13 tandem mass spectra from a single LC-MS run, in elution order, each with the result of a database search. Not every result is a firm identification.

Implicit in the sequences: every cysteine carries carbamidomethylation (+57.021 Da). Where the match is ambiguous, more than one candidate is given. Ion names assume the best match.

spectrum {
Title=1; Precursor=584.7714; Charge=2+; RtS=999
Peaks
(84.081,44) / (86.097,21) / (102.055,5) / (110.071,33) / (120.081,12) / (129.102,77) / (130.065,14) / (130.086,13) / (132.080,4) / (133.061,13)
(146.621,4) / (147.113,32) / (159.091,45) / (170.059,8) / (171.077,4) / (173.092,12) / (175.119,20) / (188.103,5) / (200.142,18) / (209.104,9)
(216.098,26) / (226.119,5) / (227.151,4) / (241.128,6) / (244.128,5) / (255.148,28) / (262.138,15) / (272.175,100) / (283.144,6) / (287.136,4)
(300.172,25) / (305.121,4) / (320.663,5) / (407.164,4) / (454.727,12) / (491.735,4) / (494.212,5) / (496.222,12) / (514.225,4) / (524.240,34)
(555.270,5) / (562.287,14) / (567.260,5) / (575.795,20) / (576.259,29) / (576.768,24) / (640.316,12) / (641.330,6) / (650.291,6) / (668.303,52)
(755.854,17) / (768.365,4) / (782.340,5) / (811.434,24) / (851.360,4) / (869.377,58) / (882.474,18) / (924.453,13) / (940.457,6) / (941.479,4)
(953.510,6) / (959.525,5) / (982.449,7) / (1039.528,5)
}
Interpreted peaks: 84.08: immonium K-NH3, 86.10: immonium L/I, 110.07: immonium H, 129.10: y1-H2O, 130.09: y1-NH3, 147.11: y1, 159.09: immonium W, 244.13: y2-H2O, 262.14: y2, 272.18: a2, 300.17: b2, 407.16: int PGHD, 491.74: y9^2, 496.22: y4-H2O, 514.23: y4, 576.26: precursor-NH3^2, 650.29: y6-H2O, 668.30: y6, 782.34: y7, 851.36: y8-H2O, 869.38: y8, 982.45: y9
Possible peptides: {"WLSNPGHDDK": "very strong, 98%"}
Mods: none | Calculated mass: 1167.5309 Da | Mass error: -2.3 ppm | Bond coverage: 7 of 9

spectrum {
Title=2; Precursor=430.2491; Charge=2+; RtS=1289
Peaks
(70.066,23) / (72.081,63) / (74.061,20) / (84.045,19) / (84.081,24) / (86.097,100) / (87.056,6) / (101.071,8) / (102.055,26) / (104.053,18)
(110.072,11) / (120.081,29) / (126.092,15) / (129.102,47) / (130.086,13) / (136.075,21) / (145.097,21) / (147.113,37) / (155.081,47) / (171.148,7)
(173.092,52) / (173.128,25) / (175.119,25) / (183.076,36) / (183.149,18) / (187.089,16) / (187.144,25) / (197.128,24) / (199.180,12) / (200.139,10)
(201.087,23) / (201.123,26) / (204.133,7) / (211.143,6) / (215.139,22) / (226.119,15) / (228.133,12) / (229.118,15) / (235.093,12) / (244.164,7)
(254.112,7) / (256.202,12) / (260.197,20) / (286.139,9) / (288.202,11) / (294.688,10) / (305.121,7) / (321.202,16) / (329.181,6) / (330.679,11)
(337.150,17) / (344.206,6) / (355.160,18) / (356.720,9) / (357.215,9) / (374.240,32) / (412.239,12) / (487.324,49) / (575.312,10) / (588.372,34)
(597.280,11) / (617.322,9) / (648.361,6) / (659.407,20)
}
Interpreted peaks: 74.06: immonium T, 84.05: immonium E-H2O, 84.08: immonium K-NH3, 86.10: immonium L/I, 87.06: immonium N, 102.06: a1, 129.10: y1-H2O, 130.09: y1-NH3, 147.11: y1, 173.09: a2, 183.08: b2-H2O, 187.14: int TL-CO, 197.13: int TL-H2O, 200.14: int LN-CO, 201.09: b2, 215.14: int TL, 228.13: int LN, 244.16: y4^2, 254.11: b3-H2O, 260.20: y2, 294.69: y5^2, 321.20: y6-H2O^2, 329.18: int TLN, 355.16: b4-H2O, 356.72: y7-H2O^2, 357.22: y3-NH3, 374.24: y3, 487.32: y4, 588.37: y5, 659.41: y6
Possible peptides: {"EAATLNLK": "very strong, 99%"}
Mods: none | Calculated mass: 858.4811 Da | Mass error: +3.0 ppm | Bond coverage: 6 of 7

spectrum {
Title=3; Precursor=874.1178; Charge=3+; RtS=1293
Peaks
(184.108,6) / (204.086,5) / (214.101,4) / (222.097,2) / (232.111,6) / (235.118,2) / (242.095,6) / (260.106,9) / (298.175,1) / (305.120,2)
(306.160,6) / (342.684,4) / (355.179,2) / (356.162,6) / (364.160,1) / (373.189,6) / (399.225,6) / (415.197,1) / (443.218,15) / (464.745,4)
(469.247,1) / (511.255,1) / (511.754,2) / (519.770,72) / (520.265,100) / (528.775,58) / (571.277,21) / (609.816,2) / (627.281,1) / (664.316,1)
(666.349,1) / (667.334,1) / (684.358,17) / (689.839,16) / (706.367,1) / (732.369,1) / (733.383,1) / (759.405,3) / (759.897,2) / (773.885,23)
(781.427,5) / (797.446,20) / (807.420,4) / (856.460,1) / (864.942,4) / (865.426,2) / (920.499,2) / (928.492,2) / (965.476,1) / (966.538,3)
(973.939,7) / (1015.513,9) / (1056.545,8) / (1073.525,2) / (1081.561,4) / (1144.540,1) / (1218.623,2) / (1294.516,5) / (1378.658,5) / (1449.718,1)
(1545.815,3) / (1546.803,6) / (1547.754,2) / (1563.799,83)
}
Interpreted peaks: none
Possible peptides: unknown

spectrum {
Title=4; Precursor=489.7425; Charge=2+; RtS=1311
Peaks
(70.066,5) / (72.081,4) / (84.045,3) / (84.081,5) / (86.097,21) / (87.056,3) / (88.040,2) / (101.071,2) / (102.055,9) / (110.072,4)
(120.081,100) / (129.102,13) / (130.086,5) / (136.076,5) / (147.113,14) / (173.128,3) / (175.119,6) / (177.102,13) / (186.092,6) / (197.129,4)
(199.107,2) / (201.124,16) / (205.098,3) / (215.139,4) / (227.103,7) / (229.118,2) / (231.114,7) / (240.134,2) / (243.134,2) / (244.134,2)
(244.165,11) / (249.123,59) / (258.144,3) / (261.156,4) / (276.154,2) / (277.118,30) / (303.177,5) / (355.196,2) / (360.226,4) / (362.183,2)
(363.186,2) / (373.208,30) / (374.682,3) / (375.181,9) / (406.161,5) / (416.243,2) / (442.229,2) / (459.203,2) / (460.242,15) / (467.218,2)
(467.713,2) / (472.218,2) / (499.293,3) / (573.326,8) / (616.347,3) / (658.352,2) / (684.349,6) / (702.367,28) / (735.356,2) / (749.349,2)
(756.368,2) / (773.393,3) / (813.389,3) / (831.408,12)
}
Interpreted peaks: 70.07: immonium P, 84.05: immonium E-H2O, 84.08: immonium K-NH3, 86.10: immonium L/I, 102.06: immonium E, 120.08: immonium F, 129.10: y1-H2O, 130.09: y1-NH3, 147.11: y1, 173.13: int LS-CO, 199.11: int PE-CO, 201.12: int LS, 215.14: int EL-CO, 227.10: int PE, 243.13: int EL, 249.12: a2, 258.14: y2-H2O, 276.15: y2, 277.12: b2, 355.20: y3-H2O, 373.21: y3, 406.16: b3, 442.23: y4-H2O, 460.24: y4, 573.33: y5, 702.37: y6, 831.41: y7
Possible peptides: {"FEELSPEK": "very strong, 99%"}
Mods: none | Calculated mass: 977.4706 Da | Mass error: -0.1 ppm | Bond coverage: 7 of 7

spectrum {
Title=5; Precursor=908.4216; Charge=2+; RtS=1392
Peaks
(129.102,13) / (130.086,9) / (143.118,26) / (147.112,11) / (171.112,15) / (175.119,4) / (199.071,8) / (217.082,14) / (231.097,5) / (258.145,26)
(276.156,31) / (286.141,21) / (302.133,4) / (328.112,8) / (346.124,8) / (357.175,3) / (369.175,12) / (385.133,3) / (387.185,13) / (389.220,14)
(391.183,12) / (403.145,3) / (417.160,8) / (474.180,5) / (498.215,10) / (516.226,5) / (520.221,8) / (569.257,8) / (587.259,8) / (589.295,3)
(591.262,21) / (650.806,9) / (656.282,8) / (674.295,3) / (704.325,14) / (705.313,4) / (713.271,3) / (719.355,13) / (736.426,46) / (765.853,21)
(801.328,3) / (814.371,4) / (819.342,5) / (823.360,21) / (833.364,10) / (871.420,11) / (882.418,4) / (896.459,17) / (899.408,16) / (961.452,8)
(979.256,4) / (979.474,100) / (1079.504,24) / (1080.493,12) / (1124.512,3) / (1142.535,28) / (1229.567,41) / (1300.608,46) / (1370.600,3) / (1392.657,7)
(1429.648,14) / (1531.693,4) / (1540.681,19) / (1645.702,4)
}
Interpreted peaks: 129.10: y1-H2O, 130.09: y1-NH3, 143.12: a2, 147.11: y1, 171.11: b2, 199.07: int DT-H2O, 217.08: int DT, 231.10: int TE, 258.15: a3, 276.16: y2, 286.14: b3, 302.13: int TEA, 328.11: int DTE-H2O, 346.12: int DTE, 369.18: b4-H2O, 387.19: b4, 389.22: int PYK, 391.18: y3, 417.16: int DTEA, 498.22: b5-H2O, 516.23: b5, 520.22: y4, 569.26: b6-H2O, 587.26: b6, 589.30: int PYKAE, 591.26: y5, 650.81: y11^2, 656.28: b7-H2O, 674.30: b7, 704.33: b13-H2O^2, 719.36: y6, 765.85: y13^2, 814.37: y14-H2O^2, 819.34: b8-H2O, 823.36: y14^2, 882.42: y7, 899.41: precursor-H2O^2, 961.45: y8-H2O, 979.47: y8, 1124.51: y9-H2O, 1142.54: y9, 1229.57: y10, 1300.61: y11, 1429.65: y12, 1540.68: b14, 1645.70: y14
Possible peptides: {"GIDTEASYPYKAEDEK": "very strong, 99%"}
Mods: none | Calculated mass: 1814.8210 Da | Mass error: +4.2 ppm | Bond coverage: 14 of 15

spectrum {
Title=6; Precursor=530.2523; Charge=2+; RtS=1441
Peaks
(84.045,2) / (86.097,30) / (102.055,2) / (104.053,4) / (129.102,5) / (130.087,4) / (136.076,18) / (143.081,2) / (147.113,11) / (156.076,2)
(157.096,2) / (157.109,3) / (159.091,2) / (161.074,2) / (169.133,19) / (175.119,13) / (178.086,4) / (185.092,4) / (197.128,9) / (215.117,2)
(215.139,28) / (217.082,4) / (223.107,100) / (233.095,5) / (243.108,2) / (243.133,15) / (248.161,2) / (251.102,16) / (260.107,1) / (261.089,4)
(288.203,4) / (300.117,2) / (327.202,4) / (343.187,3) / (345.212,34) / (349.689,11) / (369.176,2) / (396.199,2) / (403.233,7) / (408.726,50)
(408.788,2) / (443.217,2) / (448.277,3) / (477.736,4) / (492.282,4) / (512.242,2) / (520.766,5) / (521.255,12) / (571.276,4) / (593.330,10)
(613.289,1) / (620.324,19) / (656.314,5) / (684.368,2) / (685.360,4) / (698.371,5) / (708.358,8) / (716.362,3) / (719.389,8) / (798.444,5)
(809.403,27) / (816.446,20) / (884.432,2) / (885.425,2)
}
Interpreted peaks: 129.10: y1-H2O, 130.09: y1-NH3, 136.08: immonium Y, 147.11: y1, 217.08: int TD, 223.11: a2, 233.10: b2-H2O, 248.16: y2, 251.10: b2, 327.20: y3-H2O, 345.21: y3, 396.20: y7-H2O^2, 477.74: y8-H2O^2, 492.28: y4, 593.33: y5, 708.36: y6, 809.40: y7
Possible peptides: {"SYTDTFPTK": "very strong, 99%"}
Mods: none | Calculated mass: 1058.4920 Da | Mass error: -1.9 ppm | Bond coverage: 7 of 8
Probable second peptide in the scan: LEPVGDSTLK (2+), giving 243.13: b2, 448.28: y4, 620.32: y6, 719.39: y7, 816.45: y8

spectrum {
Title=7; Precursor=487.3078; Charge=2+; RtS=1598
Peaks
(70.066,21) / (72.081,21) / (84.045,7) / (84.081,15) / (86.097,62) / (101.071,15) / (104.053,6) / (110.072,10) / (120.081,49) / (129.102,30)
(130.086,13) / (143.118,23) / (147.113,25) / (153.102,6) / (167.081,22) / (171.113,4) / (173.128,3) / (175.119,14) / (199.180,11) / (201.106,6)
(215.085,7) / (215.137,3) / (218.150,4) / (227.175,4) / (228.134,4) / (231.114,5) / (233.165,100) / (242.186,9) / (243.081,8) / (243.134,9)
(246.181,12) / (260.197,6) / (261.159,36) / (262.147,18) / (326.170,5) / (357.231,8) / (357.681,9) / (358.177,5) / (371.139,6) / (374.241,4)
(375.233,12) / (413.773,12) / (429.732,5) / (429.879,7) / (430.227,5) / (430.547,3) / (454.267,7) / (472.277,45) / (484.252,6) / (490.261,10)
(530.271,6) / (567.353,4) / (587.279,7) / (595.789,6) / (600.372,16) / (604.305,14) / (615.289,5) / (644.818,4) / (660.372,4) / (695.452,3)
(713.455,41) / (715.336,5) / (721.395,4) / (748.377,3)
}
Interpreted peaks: 70.07: immonium P, 84.08: immonium K-NH3, 86.10: immonium L/I, 120.08: immonium F, 129.10: y1-H2O, 130.09: y1-NH3, 147.11: y1, 199.18: int II-CO, 227.18: int II, 233.17: a2, 242.19: int IK, 261.16: b2, 326.17: int PID, 357.23: y6^2, 374.24: b3, 413.77: y7^2, 454.27: y4-H2O, 472.28: y4, 600.37: y5, 695.45: b6-NH3, 713.46: y6
Possible peptides: {"FIIKPIDK": "moderate, 75%"}

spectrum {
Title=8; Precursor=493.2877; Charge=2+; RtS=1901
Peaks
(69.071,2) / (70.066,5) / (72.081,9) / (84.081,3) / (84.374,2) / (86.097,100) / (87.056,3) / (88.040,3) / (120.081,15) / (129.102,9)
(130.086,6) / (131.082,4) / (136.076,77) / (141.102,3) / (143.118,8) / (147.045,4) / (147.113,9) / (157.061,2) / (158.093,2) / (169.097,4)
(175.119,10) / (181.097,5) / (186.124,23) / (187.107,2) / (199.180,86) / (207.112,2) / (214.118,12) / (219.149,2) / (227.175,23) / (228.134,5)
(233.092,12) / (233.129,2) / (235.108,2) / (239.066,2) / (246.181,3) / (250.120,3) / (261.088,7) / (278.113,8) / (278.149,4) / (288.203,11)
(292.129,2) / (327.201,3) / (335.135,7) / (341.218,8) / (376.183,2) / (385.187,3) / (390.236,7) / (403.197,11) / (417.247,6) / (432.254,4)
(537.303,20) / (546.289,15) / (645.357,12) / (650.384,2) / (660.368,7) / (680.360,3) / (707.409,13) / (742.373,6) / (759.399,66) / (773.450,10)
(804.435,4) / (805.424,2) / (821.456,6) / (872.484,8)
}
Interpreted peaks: 72.08: immonium V, 86.10: immonium L/I, 87.06: immonium N, 158.09: y1-NH3, 175.12: y1, 186.12: int NV-CO, 199.18: a2, 214.12: int NV, 227.18: b2, 228.13: int IN, 288.20: y2, 327.20: int INV, 341.22: b3, 417.25: y3, 546.29: y4, 645.36: y5, 680.36: b6-H2O, 742.37: y6-NH3, 759.40: y6, 872.48: y7
Possible peptides: {"IINVEEIR": "very strong, 99%"}
Mods: none | Calculated mass: 984.5604 Da | Mass error: +0.5 ppm | Bond coverage: 7 of 7
Probable second peptide in the scan: YNGIFGSVK (2+), giving 147.11: y1, 246.18: y2, 278.11: b2, 335.14: b3, 390.24: y4, 537.30: y5, 650.38: y6, 707.41: y7, 821.46: y8

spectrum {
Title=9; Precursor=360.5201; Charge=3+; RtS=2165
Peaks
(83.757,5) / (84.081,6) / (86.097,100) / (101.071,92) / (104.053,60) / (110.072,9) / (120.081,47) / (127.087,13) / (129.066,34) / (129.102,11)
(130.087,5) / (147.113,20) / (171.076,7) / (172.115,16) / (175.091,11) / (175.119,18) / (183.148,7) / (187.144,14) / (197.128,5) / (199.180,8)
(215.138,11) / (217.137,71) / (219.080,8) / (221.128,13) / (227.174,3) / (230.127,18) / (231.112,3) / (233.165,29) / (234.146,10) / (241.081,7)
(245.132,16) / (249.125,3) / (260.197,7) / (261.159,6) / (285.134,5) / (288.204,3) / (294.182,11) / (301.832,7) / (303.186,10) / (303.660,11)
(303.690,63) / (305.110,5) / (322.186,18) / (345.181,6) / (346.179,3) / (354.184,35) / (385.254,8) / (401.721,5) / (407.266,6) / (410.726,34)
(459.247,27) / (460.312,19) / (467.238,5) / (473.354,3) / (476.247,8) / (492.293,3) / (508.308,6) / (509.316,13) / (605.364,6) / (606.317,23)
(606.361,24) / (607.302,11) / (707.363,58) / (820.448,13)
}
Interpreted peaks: 86.10: immonium L/I, 101.07: a2, 104.05: immonium M, 110.07: immonium H, 120.08: immonium F, 129.07: b2, 175.12: y1, 187.14: int LT-CO, 197.13: int LT-H2O, 215.14: int LT, 217.14: int ML-CO, 221.13: int TF-CO, 230.13: y3^2, 231.11: int TF-H2O, 245.13: int ML, 249.13: int TF, 285.13: int FH, 303.66: y4^2, 322.19: y2, 345.18: y5-H2O^2, 346.18: int MLT, 354.18: y5^2, 401.72: y6-H2O^2, 410.73: y6^2, 459.25: y3, 467.24: y7-H2O^2, 476.25: y7^2, 606.32: y4, 707.36: y5, 820.45: y6
Possible peptides: {"GAMLTFHFR": "very strong, 99%"}
Mods: none | Calculated mass: 1078.5382 Da | Mass error: +0.2 ppm | Bond coverage: 7 of 8

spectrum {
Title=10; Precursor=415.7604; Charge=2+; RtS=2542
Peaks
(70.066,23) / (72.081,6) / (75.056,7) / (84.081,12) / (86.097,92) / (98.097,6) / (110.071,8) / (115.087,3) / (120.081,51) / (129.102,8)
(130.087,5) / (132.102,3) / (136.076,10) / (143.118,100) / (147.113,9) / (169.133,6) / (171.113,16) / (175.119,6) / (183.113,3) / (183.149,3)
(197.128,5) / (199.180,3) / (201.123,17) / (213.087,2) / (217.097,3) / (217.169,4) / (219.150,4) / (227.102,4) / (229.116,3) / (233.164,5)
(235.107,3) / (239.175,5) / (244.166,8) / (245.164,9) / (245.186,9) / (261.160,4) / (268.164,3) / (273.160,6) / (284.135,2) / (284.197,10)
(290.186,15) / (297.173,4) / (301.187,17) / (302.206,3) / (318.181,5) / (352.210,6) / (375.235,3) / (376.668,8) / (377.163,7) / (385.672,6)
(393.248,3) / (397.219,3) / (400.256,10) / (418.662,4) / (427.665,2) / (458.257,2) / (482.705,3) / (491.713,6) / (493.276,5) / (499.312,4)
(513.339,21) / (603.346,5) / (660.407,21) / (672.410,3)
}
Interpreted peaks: 84.08: immonium K-NH3, 86.10: immonium L/I, 129.10: y1-H2O, 130.09: y1-NH3, 147.11: y1, 318.18: y3, 400.26: b4, 513.34: b5
Possible peptides: {"KSIALGNK": "very weak, 25%"}

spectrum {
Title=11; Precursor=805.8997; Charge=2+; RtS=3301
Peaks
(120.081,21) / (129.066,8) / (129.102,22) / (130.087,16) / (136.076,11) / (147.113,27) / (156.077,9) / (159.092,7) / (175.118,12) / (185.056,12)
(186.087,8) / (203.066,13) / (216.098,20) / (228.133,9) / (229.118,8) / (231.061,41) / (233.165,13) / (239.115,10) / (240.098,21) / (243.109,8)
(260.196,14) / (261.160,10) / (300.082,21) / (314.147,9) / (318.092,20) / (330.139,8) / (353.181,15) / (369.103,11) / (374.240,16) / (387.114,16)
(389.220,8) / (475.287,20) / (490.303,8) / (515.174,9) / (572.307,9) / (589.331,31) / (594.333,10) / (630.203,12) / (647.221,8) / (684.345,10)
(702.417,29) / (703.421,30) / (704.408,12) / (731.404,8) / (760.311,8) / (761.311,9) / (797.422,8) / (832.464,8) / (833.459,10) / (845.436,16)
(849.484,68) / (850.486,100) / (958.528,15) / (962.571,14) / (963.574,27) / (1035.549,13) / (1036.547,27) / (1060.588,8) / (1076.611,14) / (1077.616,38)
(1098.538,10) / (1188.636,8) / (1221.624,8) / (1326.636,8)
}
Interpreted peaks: 129.10: y1-H2O, 130.09: y1-NH3, 147.11: y1, 240.10: b2, 353.18: b3, 572.31: y10^2, 845.44: y7, 958.53: y8
Possible peptides: {"[-17.0265]-QQLDGQLNENELVK": "strong, 90%"}
Mods: cyclisation to pyroglutamate on the N-terminus | Calculated mass: 1609.7948 Da | Mass error: -6.2 ppm | Bond coverage: 6 of 13

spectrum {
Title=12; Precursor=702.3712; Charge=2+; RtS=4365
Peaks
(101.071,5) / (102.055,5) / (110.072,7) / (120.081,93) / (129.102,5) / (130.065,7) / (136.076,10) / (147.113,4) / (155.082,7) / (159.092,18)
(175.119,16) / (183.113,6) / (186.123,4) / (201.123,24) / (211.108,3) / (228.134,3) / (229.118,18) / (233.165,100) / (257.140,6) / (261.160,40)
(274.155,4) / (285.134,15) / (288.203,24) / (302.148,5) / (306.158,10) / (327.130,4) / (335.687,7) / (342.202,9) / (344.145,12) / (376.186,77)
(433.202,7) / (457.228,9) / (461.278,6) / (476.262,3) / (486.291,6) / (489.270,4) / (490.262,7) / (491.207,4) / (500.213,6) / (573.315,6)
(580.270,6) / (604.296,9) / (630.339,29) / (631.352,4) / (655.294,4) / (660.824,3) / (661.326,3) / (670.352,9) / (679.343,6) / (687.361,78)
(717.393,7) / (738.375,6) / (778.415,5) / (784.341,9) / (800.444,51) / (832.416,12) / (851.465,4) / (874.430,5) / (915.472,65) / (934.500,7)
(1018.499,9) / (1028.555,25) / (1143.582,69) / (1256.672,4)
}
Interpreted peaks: 120.08: immonium F, 155.08: int GP, 175.12: y1, 201.12: int LD-CO, 228.13: int NI, 229.12: int LD, 233.17: a2, 261.16: b2, 306.16: y2, 342.20: int LDI, 344.15: int DID, 376.19: b3, 457.23: int LDID, 461.28: a4, 489.27: b4, 604.30: b5, 630.34: y5, 687.36: y6, 800.44: y7, 915.47: y8, 1028.56: y9, 1143.58: y10, 1256.67: y11
Possible peptides: {"FLDIDLGPNIMR": "very strong, 99%"}
Mods: none | Calculated mass: 1402.7279 Da | Mass error: -0.0 ppm | Bond coverage: 9 of 11

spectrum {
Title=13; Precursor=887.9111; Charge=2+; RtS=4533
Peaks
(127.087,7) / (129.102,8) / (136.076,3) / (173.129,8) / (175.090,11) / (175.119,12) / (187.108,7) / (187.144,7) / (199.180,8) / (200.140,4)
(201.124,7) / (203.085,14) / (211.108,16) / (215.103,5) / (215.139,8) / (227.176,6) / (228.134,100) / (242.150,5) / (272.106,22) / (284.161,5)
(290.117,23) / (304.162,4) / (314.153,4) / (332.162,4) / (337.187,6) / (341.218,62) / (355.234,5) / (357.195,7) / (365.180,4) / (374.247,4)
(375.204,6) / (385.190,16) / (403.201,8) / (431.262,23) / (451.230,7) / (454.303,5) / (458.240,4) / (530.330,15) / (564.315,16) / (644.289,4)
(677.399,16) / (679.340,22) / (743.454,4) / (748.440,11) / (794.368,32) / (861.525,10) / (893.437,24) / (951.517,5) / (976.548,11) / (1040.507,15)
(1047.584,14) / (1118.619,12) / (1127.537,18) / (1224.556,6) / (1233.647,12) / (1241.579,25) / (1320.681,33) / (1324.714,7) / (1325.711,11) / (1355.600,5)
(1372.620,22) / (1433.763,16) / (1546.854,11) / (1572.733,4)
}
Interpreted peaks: none
Possible peptides: unknown
Some peaks fit a peptide that may have been co-isolated: VQLLSDAADLAFVGNLK (2+), giving 228.13: b2, 341.22: b3, 431.26: y4, 454.30: b4, 530.33: y5, 677.40: y6, 748.44: y7, 861.53: y8, 976.55: y9, 1047.58: y10, 1118.62: y11, 1233.65: y12, 1320.68: y13, 1433.76: y14, 1546.85: y15

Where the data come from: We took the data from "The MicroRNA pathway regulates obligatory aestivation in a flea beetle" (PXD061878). Organism(s): Psylliodes chrysocephalus. Whole bodies of four females pooled, urea/thiourea extraction, chloroform/methanol precipitation, trypsin digestion in RapiGest, C18 StageTip cleanup; nano-LC reversed phase on Q Exactive HF, data-dependent top-10 HCD, label-free quantification in MaxQuant. Sample conditions: material: whole body, adult females (pool of 4). Enzyme: trypsin. Which fragmentation method? HCD.